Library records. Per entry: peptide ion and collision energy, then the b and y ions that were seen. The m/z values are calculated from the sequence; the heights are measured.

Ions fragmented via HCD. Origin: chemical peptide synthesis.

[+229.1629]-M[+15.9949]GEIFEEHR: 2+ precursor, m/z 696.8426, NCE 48
175.119[100] y1
312.178[65] y2
377.206[1] b1
441.220[15] y3
563.270[3] b3
570.263[4] y4
676.354[2] b4
717.331[4] y5
830.416[6] y6
959.458[1] y7
1016.480[8] y8

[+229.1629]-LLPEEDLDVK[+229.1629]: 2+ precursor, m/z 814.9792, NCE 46
343.254[100] b1
376.276[26] y1
456.338[21] b2
475.344[29] y2
590.371[5] y3
682.434[2] b4
703.455[6] y4
818.482[2] y5
926.503[3] b6
947.525[1] y6
1154.614[1] b8
1173.620[2] y8

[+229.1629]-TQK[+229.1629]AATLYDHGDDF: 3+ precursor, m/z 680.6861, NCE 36
166.086[2] y1
281.113[5] y2
331.218[2] b1
408.771[5] b3(2+)
444.289[5] b4(2+)
459.276[2] b2
479.808[10] b5(2+)
530.332[26] b6(2+)
586.874[25] b7(2+)
590.221[9] y5
668.405[14] b8(2+)
705.247[3] y6
725.919[100] b9(2+)
794.448[2] b10(2+)
868.311[2] y7
1450.831[1] b9

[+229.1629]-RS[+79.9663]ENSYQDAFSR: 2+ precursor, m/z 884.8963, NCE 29
175.119[20] y1
262.151[5] y2
386.271[34] b1
409.219[5] y3
480.257[100] y4
587.758[3] b7(2+)
595.283[6] y5
645.272[8] b8(2+)
680.790[5] b9(2+)
682.312[3] b3
723.342[4] y6
754.324[2] b10(2+)
796.355[3] b4
886.405[5] y7
973.437[6] y8
1087.480[8] y9
1216.523[7] y10
1289.536[14] b8
1383.521[3] y11

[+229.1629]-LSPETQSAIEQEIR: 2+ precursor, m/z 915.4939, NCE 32
175.119[34] y1
288.203[49] y2
343.254[89] b1
417.246[4] y3
430.286[100] b2
545.304[31] y4
656.382[21] b4
674.347[9] y5
700.854[3] y12(2+)
744.370[3] y13(2+)
757.429[9] b5
787.431[6] y6
858.468[9] y7
885.488[12] b6
945.500[14] y8
972.520[8] b7
1043.557[18] b8
1073.559[8] y9
1156.641[14] b9
1174.606[17] y10
1285.684[14] b10
1303.649[4] y11
1400.702[48] y12
1413.742[4] b11
1487.734[34] y13
1542.785[9] b12
1655.869[5] b13

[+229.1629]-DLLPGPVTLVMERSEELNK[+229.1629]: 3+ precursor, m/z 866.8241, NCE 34
345.197[30] b1
376.276[11] y1
458.281[41] b2
490.319[6] y2
552.814[8] y7(2+)
571.365[62] b3
603.403[6] y3
725.440[9] b5
825.976[7] b13(2+)
839.456[3] y12(2+)
861.488[10] y5
937.516[5] y14(2+)
948.520[6] y6
966.027[5] y15(2+)
998.535[6] b16(2+)
1014.553[100] y16(2+)
1071.095[9] y17(2+)
1112.098[5] b18(2+)
1127.638[9] y18(2+)

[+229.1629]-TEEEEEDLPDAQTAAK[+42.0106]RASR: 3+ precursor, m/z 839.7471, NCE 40
175.119[26] y1
262.151[6] y2
330.201[2] y5(2+)
331.218[16] b1
333.188[14] y3
365.720[3] y6(2+)
401.238[6] y7(2+)
451.762[6] y8(2+)
460.260[25] b2
489.289[3] y4
515.791[3] y9(2+)
551.310[83] y10(2+)
589.303[30] b3
657.350[21] y12(2+)
713.892[44] y13(2+)
718.346[38] b4
771.405[3] y14(2+)
801.469[3] y7
835.926[3] y15(2+)
847.388[31] b5
902.517[6] y8
976.431[16] b6
1091.458[100] b7
1101.612[6] y10
1204.542[13] b8
1313.692[4] y12
1416.622[3] b10